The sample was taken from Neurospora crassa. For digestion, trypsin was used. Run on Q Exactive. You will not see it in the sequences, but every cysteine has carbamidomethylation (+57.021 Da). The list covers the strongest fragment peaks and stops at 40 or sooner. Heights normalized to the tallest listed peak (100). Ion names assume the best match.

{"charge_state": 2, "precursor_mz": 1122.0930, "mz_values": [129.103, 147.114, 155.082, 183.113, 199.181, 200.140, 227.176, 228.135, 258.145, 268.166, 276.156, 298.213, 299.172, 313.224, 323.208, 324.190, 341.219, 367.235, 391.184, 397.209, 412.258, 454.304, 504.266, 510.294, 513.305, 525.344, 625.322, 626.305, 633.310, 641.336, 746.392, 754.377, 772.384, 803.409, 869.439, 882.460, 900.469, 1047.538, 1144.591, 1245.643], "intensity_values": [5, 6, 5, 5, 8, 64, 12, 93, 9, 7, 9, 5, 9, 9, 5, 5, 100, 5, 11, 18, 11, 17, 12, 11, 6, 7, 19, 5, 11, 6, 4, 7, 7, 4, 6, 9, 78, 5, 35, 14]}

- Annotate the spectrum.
  129.103 y1-H2O, 147.114 y1, 155.082 internal-PG, 199.181 internal-IL-CO, 200.140 a2, 227.176 internal-IL, 228.135 b2, 258.145 y2-H2O, 268.166 internal-PGL, 276.156 y2, 298.213 internal-LIA, 313.224 a3, 323.208 b3-H2O, 324.190 b3-NH3, 341.219 b3, 391.184 y3, 397.209 internal-PGLE, 454.304 b4, 504.266 y4, 510.294 internal-PGLEI, 525.344 b5, 625.322 internal-PGLEID, 633.310 y5, 746.392 y6, 772.384 y14-NH3 2+, 803.409 y7, 882.460 b9-NH3, 900.469 y8, 1047.538 y9, 1144.591 y10, 1245.643 y11

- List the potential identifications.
  NILIATGSEVTPFPGLEIDEK (0.99)

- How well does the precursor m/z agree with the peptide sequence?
  Calc. m/z 1122.0939, error -0.8 ppm.

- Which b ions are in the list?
  b2, b3, b4 and b5.

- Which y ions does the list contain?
  y1, y2, y3, y4, y5, y6, y7, y8, y9, y10 and y11.